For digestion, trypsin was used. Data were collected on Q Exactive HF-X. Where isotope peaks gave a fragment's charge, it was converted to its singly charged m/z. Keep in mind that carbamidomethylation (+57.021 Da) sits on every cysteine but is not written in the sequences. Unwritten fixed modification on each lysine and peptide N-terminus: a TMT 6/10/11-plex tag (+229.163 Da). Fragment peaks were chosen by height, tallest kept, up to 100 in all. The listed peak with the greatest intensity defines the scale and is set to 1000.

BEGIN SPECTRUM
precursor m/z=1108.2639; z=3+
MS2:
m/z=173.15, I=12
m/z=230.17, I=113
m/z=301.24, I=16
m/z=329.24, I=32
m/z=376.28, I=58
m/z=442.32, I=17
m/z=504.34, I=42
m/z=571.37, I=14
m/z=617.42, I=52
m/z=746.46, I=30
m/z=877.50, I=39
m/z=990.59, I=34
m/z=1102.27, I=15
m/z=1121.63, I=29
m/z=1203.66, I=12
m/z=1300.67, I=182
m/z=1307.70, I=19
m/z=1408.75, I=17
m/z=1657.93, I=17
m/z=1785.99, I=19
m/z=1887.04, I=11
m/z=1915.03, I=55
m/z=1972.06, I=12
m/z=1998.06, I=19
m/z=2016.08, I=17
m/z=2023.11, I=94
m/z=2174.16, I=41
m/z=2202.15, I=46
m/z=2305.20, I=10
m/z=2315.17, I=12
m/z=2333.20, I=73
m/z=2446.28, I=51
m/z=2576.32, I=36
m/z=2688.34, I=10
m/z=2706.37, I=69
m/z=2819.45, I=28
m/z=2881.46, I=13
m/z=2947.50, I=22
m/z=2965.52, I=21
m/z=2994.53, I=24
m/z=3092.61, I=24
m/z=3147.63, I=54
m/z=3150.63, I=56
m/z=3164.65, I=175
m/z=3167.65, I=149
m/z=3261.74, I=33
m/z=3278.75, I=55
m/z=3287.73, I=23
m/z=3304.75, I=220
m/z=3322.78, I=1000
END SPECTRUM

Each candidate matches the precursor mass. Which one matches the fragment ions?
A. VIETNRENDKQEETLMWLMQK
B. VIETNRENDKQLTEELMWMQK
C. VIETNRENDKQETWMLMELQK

The peptide is VIETNRENDKQETWMLMELQK (C). Series b and y, matched ions: 15 for A, 13 for B and 26 for C.

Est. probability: 0.99
Fragment ions:
3322.78: parent
1300.67: b9
230.17: whole tag
2023.11: y12
2333.20: b15
2706.37: b18
376.28: y1
1915.03: b12
617.42: y3
2446.28: b16
2202.15: b14
504.34: y2
2174.16: a14
877.50: y5
990.59: y6
329.24: b1
746.46: y4
1121.63: y7
2819.45: b19
2994.53: y20
2947.50: b20
1998.06: b13-H2O
1785.99: b11
1307.70: y8
2016.08: b13
1408.75: y9
1657.93: b10
442.32: b2
301.24: a1
1102.27: parent-H2O 3+
571.37: b3
2881.46: y19
2315.17: b15-H2O
1887.04: a12
2305.20: a15
2688.34: b18-H2O